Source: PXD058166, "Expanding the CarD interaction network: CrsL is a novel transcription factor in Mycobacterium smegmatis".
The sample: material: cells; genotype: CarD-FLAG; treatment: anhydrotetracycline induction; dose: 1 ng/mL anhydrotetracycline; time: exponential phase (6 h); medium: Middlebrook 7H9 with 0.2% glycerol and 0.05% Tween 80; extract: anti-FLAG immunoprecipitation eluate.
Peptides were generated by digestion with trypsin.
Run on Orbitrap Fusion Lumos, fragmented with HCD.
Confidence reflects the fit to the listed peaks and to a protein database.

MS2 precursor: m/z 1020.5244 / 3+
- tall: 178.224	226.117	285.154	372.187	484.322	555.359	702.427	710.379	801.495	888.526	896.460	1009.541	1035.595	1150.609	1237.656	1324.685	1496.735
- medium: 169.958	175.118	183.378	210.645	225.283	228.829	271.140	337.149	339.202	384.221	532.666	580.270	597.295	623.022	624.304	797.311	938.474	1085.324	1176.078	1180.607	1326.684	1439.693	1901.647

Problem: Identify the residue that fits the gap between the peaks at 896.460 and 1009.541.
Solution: That is a gap of 113.081, so it matches leucine or isoleucine (L/I) (residue mass 113.084).

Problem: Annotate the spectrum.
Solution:
m/z 175.118: y1
m/z 484.322: y4
m/z 555.359: y5
m/z 702.427: y6
m/z 801.495: y7
m/z 888.526: y8
m/z 1035.595: y9
m/z 1237.656: y11
m/z 1324.685: y12
m/z 1496.735: y14
m/z 372.187: b3
m/z 597.295: b5
m/z 710.379: b6
m/z 896.460: b7
m/z 1009.541: b8
m/z 1180.607: b10
m/z 226.117: b2-NH3
m/z 580.270: b5-NH3
m/z 271.140: int(GNV)
m/z 285.154: int(LGN)
m/z 339.202: int(PQI)
m/z 384.221: int(LGNV)

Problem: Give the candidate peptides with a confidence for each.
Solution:
#1 KNEPQIWLGNVGQVGDSSDFSVFAPIVR: 99%